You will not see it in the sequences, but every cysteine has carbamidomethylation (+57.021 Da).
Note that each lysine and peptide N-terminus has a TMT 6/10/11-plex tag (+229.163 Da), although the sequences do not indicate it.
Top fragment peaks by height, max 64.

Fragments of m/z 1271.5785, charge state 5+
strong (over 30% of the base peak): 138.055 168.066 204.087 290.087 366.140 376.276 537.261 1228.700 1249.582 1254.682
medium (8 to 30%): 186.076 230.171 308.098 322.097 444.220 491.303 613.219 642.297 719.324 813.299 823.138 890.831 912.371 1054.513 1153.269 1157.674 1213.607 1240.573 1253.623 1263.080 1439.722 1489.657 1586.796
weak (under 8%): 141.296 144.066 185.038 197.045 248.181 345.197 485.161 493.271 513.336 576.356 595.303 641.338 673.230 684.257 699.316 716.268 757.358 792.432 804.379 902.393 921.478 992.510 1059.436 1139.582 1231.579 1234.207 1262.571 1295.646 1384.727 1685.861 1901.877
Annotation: -
Call: no confident match

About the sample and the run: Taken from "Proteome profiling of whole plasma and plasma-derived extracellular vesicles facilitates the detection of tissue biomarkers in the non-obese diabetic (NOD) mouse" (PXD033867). The sample was prepared from Mus musculus. The proteins underwent trypsin digestion. Run on Q Exactive HF, fragmented with HCD.